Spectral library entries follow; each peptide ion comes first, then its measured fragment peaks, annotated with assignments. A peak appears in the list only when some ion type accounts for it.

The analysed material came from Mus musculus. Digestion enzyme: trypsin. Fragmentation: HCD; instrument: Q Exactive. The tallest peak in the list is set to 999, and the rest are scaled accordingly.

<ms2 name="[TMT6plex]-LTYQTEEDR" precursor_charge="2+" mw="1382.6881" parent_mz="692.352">
<mz>102.06 112.09 136.08 158.09 175.12 230.17 273.12 290.15 315.26 343.25 419.19 444.30 607.37 649.28 735.42 940.40 965.51 1041.44 1209.59</mz>
<intensity>54 66 74 135 741 999 70 294 190 250 85 222 100 52 171 54 56 77 77</intensity>
<assignment>"imm E" "imm R-17" "imm Y" "y1-17" "y1" "cleaved tag" "y2-17" "y2" "a1" "b1" "y3" "b2" "b3" "y5" "b4" "y7" "b6" "y8" "b8"</assignment>
</ms2>
Confidence: confident, 99%

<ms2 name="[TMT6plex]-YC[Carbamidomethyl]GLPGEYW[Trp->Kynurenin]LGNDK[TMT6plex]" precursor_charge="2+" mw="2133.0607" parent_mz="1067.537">
<mz>136.08 155.08 230.17 284.12 365.24 376.28 393.23 491.31 525.27 553.26 582.29 605.35 610.29 637.26 662.37 695.38 723.37 775.45 948.50 965.53 1006.48 1411.71</mz>
<intensity>67 45 999 83 135 592 235 61 120 259 85 54 539 36 198 372 255 75 41 38 46 89</intensity>
<assignment>"imm Y" "internal PG" "cleaved tag" "internal PGE" "a1" "y1" "b1" "y2" "a2" "b2" "a3" "y3" "b3" "internal PGEYW[Trp->Kynurenin]" "y4" "a4" "b4" "y5" "y6-17" "y6" "b7" "y10"</assignment>
</ms2>
Confidence: probable, 90%